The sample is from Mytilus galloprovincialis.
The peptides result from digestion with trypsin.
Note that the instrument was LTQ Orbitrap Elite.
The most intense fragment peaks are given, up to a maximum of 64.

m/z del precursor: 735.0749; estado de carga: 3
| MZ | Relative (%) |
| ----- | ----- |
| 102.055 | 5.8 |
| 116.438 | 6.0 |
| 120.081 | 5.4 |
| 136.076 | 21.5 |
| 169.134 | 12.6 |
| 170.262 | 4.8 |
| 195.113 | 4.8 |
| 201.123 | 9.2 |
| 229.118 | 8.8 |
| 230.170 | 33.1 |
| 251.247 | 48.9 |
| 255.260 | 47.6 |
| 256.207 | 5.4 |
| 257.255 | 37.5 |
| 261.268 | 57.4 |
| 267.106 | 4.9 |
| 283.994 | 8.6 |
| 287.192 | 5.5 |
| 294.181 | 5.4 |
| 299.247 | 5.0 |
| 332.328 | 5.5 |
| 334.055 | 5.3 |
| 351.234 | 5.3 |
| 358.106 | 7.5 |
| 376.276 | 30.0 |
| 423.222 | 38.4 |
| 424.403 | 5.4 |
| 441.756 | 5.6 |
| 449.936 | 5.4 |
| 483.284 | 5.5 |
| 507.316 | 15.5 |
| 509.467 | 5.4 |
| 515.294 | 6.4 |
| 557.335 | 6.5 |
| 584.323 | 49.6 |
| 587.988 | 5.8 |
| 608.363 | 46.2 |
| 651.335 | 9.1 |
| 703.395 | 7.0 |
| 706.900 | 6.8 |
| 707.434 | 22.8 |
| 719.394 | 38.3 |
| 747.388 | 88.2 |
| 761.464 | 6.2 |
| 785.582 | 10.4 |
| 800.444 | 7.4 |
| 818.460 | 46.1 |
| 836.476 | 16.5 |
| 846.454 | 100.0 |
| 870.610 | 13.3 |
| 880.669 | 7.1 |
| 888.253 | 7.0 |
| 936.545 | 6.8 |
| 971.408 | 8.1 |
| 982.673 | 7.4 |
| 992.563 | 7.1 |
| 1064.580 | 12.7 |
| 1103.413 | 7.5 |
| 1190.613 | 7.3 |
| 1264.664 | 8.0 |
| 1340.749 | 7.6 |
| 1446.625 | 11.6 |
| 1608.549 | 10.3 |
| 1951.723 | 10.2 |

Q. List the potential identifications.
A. [TMT6plex]-GPAEYVPPVEVEVTMK[TMT6plex] (prob. 0.99)

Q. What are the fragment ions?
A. 846.454 b6; 747.388 b5; 584.323 b4; 608.363 y3; 818.460 y5-H2O; 423.222 int. PPVE; 719.394 a5; 230.170 whole tag; 376.276 y1; 707.434 y4; 136.076 Y immonium; 836.476 y5; 507.316 y2; 1064.580 y7; 201.123 int. VT; 651.335 int. PPVEVE; 229.118 int. VE; 102.055 E immonium; 287.192 b1; 294.181 int. VPP; 195.113 int. PP

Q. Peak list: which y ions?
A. y1, y2, y3, y4, y5 and y7.

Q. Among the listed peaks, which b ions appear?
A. b1, b4, b5 and b6.

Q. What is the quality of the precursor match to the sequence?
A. With a calculated m/z of 735.0743, the error comes to +0.8 ppm.

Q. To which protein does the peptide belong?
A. Major vault protein (MGAL_10B032723, A0A8B6C603), residues 411 to 426.